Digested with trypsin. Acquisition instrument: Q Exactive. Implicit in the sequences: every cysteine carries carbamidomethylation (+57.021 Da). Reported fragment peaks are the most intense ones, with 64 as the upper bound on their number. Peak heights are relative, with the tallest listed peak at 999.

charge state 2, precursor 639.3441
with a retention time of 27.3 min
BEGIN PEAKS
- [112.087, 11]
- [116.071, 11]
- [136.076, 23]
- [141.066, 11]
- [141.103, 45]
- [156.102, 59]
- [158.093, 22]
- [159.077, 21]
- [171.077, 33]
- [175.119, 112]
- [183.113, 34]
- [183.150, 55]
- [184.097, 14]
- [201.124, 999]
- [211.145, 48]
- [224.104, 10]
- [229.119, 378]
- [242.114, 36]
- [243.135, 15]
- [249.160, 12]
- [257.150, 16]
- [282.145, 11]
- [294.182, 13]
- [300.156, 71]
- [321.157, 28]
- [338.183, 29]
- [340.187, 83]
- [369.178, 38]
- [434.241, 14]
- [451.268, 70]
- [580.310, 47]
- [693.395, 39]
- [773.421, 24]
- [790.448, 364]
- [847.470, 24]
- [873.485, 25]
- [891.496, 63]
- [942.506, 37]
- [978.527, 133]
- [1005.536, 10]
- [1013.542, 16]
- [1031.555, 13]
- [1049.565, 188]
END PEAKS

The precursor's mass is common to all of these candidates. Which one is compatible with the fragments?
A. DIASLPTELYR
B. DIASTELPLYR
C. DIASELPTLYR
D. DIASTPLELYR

DIASTPLELYR, option D. Count of matched b and y ions: 9 for A, 9 for B, 8 for C and 11 for D.

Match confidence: confident
Fragment ions: imm R-NH3 = 112.087, imm Y = 136.076, internal AS-H2O = 141.066, y1-NH3 = 158.093, internal AS = 159.077, y1 = 175.119, internal PL-CO = 183.150, a2 = 201.124, internal PL = 211.145, b2 = 229.119, internal LE = 243.135, b3-H2O = 282.145, b3 = 300.156, y2-NH3 = 321.157, y2 = 338.183, internal PLE = 340.187, b4-H2O = 369.178, y3-NH3 = 434.241, y3 = 451.268, y4 = 580.310, y5 = 693.395, y6-NH3 = 773.421, y6 = 790.448, y7-H2O = 873.485, y7 = 891.496, y8 = 978.527, y9-H2O = 1031.555, y9 = 1049.565